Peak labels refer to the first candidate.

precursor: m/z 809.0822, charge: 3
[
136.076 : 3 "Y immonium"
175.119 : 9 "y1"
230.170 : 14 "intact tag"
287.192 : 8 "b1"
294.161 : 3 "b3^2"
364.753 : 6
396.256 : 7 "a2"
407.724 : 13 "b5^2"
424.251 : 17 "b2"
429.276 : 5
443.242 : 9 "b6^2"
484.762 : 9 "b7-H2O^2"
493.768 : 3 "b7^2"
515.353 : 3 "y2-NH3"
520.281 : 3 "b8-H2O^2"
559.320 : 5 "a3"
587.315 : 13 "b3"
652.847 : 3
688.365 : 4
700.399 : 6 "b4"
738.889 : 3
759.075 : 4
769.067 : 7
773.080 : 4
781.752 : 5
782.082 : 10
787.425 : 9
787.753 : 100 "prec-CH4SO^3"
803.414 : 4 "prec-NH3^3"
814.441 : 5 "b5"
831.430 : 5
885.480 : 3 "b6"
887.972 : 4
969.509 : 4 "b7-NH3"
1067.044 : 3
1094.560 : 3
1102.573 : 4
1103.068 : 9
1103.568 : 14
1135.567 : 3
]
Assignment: [TMT6plex]-GHYLNATAGTC[Carbamidomethyl]EEM[Oxidation]IK[TMT6plex]R
Confidence: toss-up, 50%
Other contenders: [TMT6plex]-GHYLNATAGTC[Carbamidomethyl]EEM[Oxidation]LK[TMT6plex]R (toss-up, 50%)

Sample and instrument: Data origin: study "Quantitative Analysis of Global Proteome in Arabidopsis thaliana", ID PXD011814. This sample is of Arabidopsis thaliana origin. Sample conditions: material: seedling. The digest was prepared with trypsin. Acquisition details: instrument Q Exactive, fragmentation HCD.